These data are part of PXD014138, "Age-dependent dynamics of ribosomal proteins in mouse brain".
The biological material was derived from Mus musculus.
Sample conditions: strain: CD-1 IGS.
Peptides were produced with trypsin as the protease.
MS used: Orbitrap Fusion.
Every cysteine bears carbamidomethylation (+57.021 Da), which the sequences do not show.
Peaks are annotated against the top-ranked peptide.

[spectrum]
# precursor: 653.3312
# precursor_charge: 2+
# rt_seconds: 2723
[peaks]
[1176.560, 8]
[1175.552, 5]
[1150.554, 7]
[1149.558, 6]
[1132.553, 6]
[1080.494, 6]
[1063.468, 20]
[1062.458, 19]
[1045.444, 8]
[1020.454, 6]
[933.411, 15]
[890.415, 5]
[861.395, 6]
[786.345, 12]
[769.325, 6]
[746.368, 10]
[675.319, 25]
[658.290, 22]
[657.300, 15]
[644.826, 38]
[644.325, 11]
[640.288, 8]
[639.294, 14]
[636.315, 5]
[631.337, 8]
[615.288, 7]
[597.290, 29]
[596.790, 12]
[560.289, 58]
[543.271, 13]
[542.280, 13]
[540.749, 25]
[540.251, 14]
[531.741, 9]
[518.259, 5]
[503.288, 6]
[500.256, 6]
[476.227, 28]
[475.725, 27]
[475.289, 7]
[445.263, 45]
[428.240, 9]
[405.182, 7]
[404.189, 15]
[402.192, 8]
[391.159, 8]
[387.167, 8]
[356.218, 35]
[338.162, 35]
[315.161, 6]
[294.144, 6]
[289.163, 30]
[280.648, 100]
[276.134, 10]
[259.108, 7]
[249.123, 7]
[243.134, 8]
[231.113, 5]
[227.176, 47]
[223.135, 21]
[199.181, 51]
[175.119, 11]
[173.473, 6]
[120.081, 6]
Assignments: 175.119 [y(1)], 289.163 [y(3)], 445.263 [y(4)], 560.289 [y(5)], 280.648 [y(5)++], 675.319 [y(6)], 338.162 [y(6)++], 402.192 [y(7)++], 475.725 [y(8)++], 540.251 [y(9)++], 596.790 [y(10)++], 227.176 [b(2)], 356.218 [b(3)], 503.288 [b(4)], 746.368 [b(6)], 861.395 [b(7)], 428.240 [y(4)-NH3], 542.280 [y(5)-H2O], 657.300 [y(6)-H2O], 658.290 [y(6)-NH3], 786.345 [y(7)-NH3], 933.411 [y(8)-NH3], 1062.458 [y(9)-NH3], 1175.552 [y(10)-NH3], 199.181 [a(2)], 475.289 [a(4)], 644.325 [precursor-H2O++], 243.134 [int(LE)], 276.134 [int(FQ)], 391.159 [int(FQN[+0.9840])], 518.259 [int(LEFQ)], 120.081 [imm(F)], 476.227 [y(8)++ isotope], 1063.468 [y(9)-NH3 isotope]
First choice: LLEFQN[+0.9840]DRGGR
Estimated confidence: 99%
Other possibilities: none found
Modifications: deamidation on N6
Monoisotopic mass: 1304.6473 Da
Mass error: +0.4 ppm
Backbone bonds with an ion: 9 of 10
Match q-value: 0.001